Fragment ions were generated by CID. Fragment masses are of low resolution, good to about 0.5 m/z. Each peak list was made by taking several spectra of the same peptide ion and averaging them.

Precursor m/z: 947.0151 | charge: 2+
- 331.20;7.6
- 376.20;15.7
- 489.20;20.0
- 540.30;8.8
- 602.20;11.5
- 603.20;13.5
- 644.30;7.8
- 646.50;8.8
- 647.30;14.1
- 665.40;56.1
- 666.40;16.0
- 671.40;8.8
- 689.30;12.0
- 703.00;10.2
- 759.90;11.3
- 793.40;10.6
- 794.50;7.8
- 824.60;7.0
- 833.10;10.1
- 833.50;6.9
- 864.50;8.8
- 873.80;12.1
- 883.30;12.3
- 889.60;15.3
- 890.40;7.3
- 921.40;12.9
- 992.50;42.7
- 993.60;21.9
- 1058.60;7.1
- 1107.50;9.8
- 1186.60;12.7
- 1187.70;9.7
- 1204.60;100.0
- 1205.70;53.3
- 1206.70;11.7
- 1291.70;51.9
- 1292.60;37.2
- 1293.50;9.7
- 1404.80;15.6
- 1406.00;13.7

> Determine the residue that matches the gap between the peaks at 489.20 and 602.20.
Taking the difference yields 113.00, in agreement with leucine or isoleucine (L/I), residue mass 113.08.

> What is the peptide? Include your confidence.
DIFLLSPDAGAKPGHQVK 99%

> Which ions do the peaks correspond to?
376.20,b3
489.20,b4
602.20,b5
603.20,y12 2+
646.50,y13 2+
647.30,y6-H2O
665.40,y6
666.40,y6 M+1
671.40,b6-H2O
689.30,b6
703.00,y14 2+
793.40,y7
833.10,y16 2+
864.50,y8
883.30,b8-H2O
889.60,y17 2+
921.40,y9
992.50,y10
993.60,y10 M+1
1107.50,y11
1186.60,y12-H2O
1187.70,y12-H2O M+1
1204.60,y12
1205.70,y12 M+1
1291.70,y13
1292.60,y13 M+1
1404.80,y14
1406.00,y14 M+1

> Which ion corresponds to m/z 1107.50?
The peak at m/z 1107.50 is y11: the last 11 residues (DAGAKPGHQVK), charge 1+.